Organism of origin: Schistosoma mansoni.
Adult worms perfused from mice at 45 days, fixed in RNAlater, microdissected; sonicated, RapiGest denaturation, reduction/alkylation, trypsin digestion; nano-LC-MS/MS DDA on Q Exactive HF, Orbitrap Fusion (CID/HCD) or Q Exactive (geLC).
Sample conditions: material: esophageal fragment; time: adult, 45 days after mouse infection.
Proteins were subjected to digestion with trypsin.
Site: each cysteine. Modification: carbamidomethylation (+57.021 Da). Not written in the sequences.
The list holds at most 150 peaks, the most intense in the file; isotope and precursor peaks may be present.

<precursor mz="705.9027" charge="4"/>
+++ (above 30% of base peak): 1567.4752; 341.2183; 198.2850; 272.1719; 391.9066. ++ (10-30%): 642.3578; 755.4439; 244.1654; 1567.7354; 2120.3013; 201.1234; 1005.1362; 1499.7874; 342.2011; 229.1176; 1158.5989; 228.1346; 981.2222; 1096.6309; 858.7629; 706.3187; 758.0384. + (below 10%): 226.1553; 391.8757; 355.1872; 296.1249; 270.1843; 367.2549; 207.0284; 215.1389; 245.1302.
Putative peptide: TLKNGQILVELINAVYERTPNLPPK
Probability correct: 0.90
Matched intensity: 34%; Bond coverage: 6 of 24; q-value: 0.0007; From protein: Calponin (A0A3Q0KL35); Location: 52-76; Order not fixed by the main ion series: T1-L2, K3-Q6, L8-E10, L11-L22, P24-K25
Identified fragments: 215.14: b2, 226.16: y2-H2O, 244.17: y2, 341.22: y3, 342.20: int LVE, 642.36: b6, 755.44: b7, 1096.63: b10